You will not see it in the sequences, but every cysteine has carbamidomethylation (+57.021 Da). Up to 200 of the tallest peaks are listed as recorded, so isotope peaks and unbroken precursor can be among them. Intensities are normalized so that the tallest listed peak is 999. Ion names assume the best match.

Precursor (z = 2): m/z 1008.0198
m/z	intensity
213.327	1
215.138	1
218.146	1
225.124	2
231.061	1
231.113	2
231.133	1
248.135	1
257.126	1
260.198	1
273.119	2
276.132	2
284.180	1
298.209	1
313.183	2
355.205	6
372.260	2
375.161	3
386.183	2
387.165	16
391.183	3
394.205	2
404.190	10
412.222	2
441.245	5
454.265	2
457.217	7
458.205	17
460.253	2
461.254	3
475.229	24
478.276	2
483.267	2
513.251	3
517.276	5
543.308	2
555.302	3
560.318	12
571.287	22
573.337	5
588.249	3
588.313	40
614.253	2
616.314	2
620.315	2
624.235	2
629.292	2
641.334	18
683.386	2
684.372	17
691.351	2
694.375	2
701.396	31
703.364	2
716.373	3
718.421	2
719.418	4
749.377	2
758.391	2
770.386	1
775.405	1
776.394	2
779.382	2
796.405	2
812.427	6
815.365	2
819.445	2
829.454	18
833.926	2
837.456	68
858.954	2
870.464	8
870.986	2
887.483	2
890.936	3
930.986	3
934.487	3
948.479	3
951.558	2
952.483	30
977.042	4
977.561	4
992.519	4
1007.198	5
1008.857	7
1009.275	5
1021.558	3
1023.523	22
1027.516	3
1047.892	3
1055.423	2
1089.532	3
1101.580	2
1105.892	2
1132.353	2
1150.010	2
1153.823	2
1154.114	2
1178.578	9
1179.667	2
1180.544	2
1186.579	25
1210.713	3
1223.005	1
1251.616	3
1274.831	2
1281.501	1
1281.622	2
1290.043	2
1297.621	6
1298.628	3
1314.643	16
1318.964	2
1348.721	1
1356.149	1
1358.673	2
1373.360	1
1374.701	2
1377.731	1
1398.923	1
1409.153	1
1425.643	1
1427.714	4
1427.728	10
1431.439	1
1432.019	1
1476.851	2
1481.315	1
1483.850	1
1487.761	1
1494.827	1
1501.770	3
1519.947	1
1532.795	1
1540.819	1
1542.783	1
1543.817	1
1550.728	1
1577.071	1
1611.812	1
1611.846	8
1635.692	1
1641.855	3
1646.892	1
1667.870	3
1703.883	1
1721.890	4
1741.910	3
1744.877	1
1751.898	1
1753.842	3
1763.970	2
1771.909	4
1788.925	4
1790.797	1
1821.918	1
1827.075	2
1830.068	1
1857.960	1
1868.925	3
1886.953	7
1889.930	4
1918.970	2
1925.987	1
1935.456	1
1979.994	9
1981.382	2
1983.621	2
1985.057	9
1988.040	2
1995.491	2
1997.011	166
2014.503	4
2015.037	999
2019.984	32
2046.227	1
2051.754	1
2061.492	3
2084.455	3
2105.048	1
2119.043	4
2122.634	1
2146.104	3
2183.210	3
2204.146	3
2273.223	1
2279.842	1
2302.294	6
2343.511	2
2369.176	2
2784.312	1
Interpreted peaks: 218.146 = y2, 276.132 = b2, 355.205 = y3, 386.183 = b3-H2O, 387.165 = b3-NH3, 404.190 = b3, 457.217 = b4-H2O, 458.205 = b4-NH3, 460.253 = internal FQAL, 475.229 = b4, 483.267 = y4, 560.318 = a5, 571.287 = b5-NH3, 588.313 = b5, 620.315 = internal PVSAQH, 641.334 = y6, 683.386 = b6-H2O, 684.372 = b6-NH3, 701.396 = b6, 812.427 = b7-NH3, 819.445 = y8-H2O, 829.454 = b7, 837.456 = y8, 890.936 = b16-NH3++, 952.483 = y9, 992.519 = b8, 1023.523 = y10, 1178.578 = b10, 1186.579 = y11, 1297.621 = y12-NH3, 1298.628 = y12-NH3 13C, 1314.643 = y12, 1374.701 = b12, 1427.728 = y13, 1540.819 = y14, 1611.846 = y15, 1721.890 = y16-H2O, 1868.925 = b17, 2015.037 = precursor
ID: QFQALLQYADPVSAQHAK, 90%
Modifications: none
Formula: C91H139N25O27
Precursor mass error: -1.1 ppm
Bonds covered: 14 of 17
Taxon: Mus musculus
Peptide ends: one end was not made by the enzyme
Order not fixed by the main ion series: Q1-F2, P11-V12, S13-A14

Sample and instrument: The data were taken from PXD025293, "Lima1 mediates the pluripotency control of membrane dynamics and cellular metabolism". The origin of the sample is Mus musculus. The study examines the role of Lima1 in mouse embryos and pluripotent stem cells, including its control by the naive pluripotency circuit and its function in membrane blebbing and mitochondrial energetics. This proteomics dataset identifies potential Lima1 interactors by proximity-dependent biotinylation followed by enrichment of biotinylated peptides. Recorded for this sample: treatment: proximity-dependent biotinylation of Lima1 interactors; extract: anti-biotin antibody enrichment of biotinylated peptides. Protease used: trypsin. The mass spectrometer was timsTOF Pro. Note that fragments of known charge are reported as if singly charged.